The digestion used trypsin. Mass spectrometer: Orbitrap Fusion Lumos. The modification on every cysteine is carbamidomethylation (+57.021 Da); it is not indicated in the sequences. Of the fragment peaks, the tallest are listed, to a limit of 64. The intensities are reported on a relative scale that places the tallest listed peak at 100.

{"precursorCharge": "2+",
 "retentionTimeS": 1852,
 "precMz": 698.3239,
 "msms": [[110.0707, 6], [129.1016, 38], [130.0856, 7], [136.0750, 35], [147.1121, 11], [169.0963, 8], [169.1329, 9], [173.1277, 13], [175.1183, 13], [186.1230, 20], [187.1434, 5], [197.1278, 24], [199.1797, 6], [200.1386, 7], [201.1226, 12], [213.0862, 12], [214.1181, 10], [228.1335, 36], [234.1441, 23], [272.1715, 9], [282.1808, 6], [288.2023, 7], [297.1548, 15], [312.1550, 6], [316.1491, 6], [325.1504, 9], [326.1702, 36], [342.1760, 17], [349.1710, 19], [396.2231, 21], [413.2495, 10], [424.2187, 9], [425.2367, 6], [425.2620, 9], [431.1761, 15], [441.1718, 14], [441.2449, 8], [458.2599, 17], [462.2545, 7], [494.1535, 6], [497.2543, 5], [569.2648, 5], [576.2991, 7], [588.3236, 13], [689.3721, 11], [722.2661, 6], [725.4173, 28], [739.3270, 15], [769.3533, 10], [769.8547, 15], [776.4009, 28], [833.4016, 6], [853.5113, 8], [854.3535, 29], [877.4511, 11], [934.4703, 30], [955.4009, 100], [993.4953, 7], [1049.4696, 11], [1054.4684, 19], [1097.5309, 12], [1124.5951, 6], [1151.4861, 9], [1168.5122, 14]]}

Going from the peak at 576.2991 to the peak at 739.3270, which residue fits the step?
The difference is 163.0279, which corresponds to methionine (M) with dioxidation, residue mass 163.0303.

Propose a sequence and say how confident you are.
GGLNVTDM[+31.9898]NLDSK [90%]

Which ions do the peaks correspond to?
955.4009 = y8, 129.1016 = y1-H2O, 228.1335 = b3, 854.3535 = y7, 234.1441 = y2, 1054.4684 = y9, 349.1710 = y3, 342.1760 = b4, 739.3270 = y6, 1168.5122 = y10, 147.1121 = y1, 413.2495 = a5, 325.1504 = b4-NH3, 424.2187 = b5-NH3, 1151.4861 = y10-NH3, 441.2449 = b5, 462.2545 = y4, 200.1386 = a3, 576.2991 = y5, 130.0856 = y1-NH3, 316.1491 = internal VTD, 494.1535 = internal TDM[+31.9898]N

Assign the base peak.
Peak at m/z 955.4009, assigned y8: the last 8 residues (TDMNLDSK), charge 1+.